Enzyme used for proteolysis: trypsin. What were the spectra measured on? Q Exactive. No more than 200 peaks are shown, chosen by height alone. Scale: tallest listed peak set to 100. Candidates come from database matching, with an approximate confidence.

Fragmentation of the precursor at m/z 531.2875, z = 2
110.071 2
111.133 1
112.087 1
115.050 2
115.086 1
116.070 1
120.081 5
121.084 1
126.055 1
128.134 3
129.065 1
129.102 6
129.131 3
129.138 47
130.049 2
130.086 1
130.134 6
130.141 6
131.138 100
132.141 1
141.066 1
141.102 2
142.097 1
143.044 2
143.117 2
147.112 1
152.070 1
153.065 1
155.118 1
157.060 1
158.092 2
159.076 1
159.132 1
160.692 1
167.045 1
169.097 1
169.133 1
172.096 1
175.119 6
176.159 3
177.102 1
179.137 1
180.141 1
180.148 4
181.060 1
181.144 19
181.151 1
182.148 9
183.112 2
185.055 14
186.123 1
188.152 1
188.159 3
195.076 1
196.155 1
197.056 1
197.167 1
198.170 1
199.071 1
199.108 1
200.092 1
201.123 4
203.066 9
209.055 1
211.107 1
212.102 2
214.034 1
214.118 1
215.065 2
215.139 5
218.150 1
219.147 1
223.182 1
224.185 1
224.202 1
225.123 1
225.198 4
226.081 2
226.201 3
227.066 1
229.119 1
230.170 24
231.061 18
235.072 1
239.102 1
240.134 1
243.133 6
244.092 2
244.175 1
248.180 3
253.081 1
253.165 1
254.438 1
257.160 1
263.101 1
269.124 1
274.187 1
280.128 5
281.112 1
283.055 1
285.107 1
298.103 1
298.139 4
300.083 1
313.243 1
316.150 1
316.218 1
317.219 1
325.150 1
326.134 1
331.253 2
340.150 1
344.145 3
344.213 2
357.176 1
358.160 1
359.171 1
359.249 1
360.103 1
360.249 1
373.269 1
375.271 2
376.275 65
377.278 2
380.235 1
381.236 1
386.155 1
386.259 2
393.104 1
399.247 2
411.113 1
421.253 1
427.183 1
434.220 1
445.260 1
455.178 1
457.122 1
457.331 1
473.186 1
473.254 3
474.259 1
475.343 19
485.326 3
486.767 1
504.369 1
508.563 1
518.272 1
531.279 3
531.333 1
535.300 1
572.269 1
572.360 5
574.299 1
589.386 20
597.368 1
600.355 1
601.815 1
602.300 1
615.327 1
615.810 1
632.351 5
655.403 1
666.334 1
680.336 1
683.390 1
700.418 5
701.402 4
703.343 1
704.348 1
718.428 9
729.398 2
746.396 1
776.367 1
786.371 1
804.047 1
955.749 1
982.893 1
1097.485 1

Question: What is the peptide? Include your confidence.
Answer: DDLENVK(tmt) 95%

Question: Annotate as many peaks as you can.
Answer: 128.134 is reporter ion, 129.131 is reporter ion, 129.138 is reporter ion, 130.134 is reporter ion, 130.141 is reporter ion, 131.138 is reporter ion, 132.141 is reporter ion 13C, 186.123 is int(NV-CO), 201.123 is int(DL-CO), 203.066 is a(2), 214.118 is int(NV), 215.139 is int(LE-CO), 225.123 is int(LE-H2O), 226.081 is int(EN-H2O), 229.119 is int(DL), 230.170 is intact tag, 231.061 is b(2), 243.133 is int(LE), 244.092 is int(EN), 316.150 is a(3), 326.134 is b(3)-H2O, 340.150 is int(DLE-H2O), 344.145 is b(3), 357.176 is int(LEN), 358.160 is int(DLE), 359.249 is y(1)-NH3, 360.249 is y(1)-NH3 13C, 376.275 is y(1), 377.278 is y(1) 13C, 455.178 is b(4)-H2O, 457.331 is y(2)-H2O, 473.186 is b(4), 475.343 is y(2), 572.360 is y(3)-NH3, 589.386 is y(3), 700.418 is y(4)-H2O, 701.402 is y(4)-NH3, 718.428 is y(4)